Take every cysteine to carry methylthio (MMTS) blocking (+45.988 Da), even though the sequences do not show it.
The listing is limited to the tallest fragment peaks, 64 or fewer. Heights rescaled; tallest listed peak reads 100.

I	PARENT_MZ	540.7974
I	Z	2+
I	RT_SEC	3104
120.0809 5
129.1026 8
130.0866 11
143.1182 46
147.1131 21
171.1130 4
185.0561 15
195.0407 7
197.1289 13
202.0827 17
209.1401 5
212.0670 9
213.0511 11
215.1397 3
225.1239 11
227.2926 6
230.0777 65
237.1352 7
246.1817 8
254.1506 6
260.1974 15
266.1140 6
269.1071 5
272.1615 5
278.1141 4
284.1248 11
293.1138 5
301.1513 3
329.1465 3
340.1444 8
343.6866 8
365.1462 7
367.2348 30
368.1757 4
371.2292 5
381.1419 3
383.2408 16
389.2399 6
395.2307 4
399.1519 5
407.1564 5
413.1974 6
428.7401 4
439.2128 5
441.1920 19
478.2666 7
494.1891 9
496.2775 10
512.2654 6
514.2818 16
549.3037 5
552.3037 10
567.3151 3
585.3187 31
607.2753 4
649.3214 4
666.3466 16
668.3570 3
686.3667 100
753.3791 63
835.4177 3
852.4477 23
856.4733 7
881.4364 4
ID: (pyro)-ELGITAMHVK [75%]
Measured neutral mass: 1079.580 Da
Fragment assignments:
- y1, 147.1131
- y2, 246.1817
- y3, 383.2408
- y4, 514.2818
- y5, 585.3187
- y6, 686.3667
- y6++, 343.6866
- y8, 856.4733
- y8++, 428.7401
- b2, 225.1239
- b4, 395.2307
- b5, 496.2775
- b6, 567.3151
- b8, 835.4177
- y1-H2O, 129.1026
- y1-NH3, 130.0866
- y6-H2O, 668.3570
- b5-H2O, 478.2666
- b6-H2O, 549.3037
- a2, 197.1289
- a3, 254.1506
- a4, 367.2348
- int. GIT, 272.1615
- int. AMH, 340.1444
- int. MHV, 368.1757
- int. AMHV, 439.2128
- int. TAMH, 441.1920

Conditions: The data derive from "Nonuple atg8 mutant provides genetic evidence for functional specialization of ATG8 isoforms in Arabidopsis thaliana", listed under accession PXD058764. The sample was obtained from Arabidopsis thaliana. Sample details: strain: Col-0; material: seedlings, 7-day-old; extract: streptavidin pull-down of biotinylated proteins, on-bead trypsin digest. Digestion protease: trypsin. Fragmentation: HCD; instrument: Orbitrap Exploris 480.